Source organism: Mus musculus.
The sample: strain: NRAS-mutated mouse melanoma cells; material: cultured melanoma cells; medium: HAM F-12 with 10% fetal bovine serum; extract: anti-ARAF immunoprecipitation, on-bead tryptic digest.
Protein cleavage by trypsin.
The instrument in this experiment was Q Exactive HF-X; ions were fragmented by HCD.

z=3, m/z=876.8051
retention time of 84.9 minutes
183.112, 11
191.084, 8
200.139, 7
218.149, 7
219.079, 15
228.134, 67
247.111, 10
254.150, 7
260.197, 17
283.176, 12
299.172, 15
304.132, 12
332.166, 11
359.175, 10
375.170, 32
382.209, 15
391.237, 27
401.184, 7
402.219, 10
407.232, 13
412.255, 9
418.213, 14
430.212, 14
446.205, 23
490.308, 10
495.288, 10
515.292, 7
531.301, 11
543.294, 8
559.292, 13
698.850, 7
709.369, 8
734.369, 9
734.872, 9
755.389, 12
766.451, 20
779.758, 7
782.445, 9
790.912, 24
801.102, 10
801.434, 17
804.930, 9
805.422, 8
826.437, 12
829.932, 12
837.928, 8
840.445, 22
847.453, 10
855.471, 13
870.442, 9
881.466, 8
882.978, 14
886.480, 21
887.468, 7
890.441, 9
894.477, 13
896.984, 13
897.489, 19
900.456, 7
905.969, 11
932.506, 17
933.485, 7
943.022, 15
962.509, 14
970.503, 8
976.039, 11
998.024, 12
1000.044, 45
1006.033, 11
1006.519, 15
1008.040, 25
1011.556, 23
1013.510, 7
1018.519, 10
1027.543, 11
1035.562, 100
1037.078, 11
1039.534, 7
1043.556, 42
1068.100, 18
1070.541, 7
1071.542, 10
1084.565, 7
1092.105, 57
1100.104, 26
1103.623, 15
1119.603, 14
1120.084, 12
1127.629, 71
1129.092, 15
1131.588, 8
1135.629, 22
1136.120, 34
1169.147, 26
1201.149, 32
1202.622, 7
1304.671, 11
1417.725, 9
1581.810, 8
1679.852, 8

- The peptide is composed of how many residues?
  It contains 23 residues.

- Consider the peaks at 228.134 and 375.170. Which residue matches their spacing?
  It works out to 147.036, which fits methionine (M) with oxidation (residue mass 147.035).

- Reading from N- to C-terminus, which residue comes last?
  K = lysine.

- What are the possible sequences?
  AGVM[+15.9949]ALANLLQIQRHDDYLVMLK - very strong

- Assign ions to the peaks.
  200.139: a3, 228.134: b3, 260.197: y2, 299.172: internal LAN, 304.132: internal GVM[+15.9949], 332.166: internal M[+15.9949]AL, 375.170: b4, 382.209: b5-CH4SO, 391.237: y3, 412.255: internal LANL, 418.213: a5, 446.205: b5, 490.308: y4, 559.292: b6, 709.369: y11²⁺, 766.451: y6, 801.102: y20³⁺, 801.434: y20³⁺ 13C, 829.932: y13²⁺, 855.471: precursor-CH4SO³⁺, 886.480: y14²⁺, 943.022: y15²⁺, 1000.044: y16²⁺, 1013.510: b18²⁺, 1035.562: y17²⁺, 1092.105: y18²⁺, 1127.629: y19²⁺, 1169.147: y20-CH4SO²⁺, 1201.149: y20²⁺, 1417.725: y11